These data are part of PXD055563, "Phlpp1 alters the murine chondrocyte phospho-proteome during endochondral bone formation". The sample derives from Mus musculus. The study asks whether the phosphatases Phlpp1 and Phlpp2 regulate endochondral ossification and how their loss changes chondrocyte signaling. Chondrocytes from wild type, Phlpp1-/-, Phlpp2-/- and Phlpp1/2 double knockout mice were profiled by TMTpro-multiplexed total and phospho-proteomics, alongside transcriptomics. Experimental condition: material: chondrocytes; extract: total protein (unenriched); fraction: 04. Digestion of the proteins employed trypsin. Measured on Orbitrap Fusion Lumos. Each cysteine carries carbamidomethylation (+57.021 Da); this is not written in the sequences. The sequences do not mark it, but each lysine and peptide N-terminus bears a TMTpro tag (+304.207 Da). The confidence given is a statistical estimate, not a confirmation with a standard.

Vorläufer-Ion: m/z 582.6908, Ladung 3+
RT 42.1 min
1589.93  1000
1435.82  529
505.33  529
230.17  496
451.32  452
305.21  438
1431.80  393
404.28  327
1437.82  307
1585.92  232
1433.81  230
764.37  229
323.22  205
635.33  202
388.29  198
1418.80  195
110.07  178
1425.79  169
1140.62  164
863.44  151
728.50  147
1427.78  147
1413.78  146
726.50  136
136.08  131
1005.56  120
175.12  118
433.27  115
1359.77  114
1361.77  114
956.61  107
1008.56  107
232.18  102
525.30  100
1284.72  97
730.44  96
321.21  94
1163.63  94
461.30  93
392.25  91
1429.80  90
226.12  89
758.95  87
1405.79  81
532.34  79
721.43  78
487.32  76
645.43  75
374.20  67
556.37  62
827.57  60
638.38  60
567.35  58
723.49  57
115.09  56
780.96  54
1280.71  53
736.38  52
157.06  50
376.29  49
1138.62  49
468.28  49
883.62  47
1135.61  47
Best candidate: SQDEVKK
Conf.: 90%
Formula: C58[13C]21H135N13[15N]6O23; Precursor error: +0.0 ppm; Share of listed intensity explained: 17%; Bond coverage: 5 of 6; Source protein: Collagen alpha-1(XII) chain (Col12a1, Q60847); Residues: 2439-2445
Matched peaks:
intact tag	305.21
b1	392.25
y1	451.32
y4²⁺	556.37
b3	635.33
a4	736.38
b4	764.37
b5	863.44
y2	883.62